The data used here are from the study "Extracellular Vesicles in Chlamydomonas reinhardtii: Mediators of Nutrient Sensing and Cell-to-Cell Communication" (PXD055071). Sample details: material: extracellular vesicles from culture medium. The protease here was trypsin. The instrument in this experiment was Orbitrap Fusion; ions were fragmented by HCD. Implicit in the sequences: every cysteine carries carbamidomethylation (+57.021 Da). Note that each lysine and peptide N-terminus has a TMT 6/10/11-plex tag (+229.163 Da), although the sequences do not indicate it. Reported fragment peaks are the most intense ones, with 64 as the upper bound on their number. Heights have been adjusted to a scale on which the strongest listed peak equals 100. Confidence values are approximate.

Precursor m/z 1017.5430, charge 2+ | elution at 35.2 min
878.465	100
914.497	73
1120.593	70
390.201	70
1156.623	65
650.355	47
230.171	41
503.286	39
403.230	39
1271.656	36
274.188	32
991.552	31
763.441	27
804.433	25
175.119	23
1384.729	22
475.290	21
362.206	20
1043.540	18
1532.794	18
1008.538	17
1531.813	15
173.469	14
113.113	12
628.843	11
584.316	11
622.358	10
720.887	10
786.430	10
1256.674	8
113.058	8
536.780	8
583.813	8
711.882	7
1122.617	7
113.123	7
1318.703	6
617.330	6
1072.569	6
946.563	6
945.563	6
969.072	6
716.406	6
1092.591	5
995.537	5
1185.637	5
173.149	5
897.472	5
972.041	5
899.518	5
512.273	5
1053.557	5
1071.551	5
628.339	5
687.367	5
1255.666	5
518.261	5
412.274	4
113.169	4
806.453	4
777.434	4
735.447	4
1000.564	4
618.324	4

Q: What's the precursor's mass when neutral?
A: 2033.071 Da, found by subtracting 1.00728 from the m/z and multiplying the difference by 2.

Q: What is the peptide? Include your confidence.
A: CIFLDLEPTVVDEVR [99%]

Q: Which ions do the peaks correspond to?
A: 175.119 -> y1, 230.171 -> tag ion, 274.188 -> y2, 362.206 -> a1, 390.201 -> b1, 403.230 -> y3, 475.290 -> a2, 503.286 -> b2, 512.273 -> int PTVVD, 518.261 -> y4, 617.330 -> y5, 622.358 -> a3, 650.355 -> b3, 735.447 -> a4, 763.441 -> b4, 878.465 -> b5, 897.472 -> y8-NH3, 914.497 -> y8, 991.552 -> b6, 1008.538 -> precursor-H2O 2+, 1043.540 -> y9, 1120.593 -> b7, 1156.623 -> y10, 1271.656 -> y11, 1318.703 -> b9, 1384.729 -> y12, 1531.813 -> y13

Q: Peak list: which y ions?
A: y1, y2, y3, y4, y5, y8, y9, y10, y11, y12 and y13.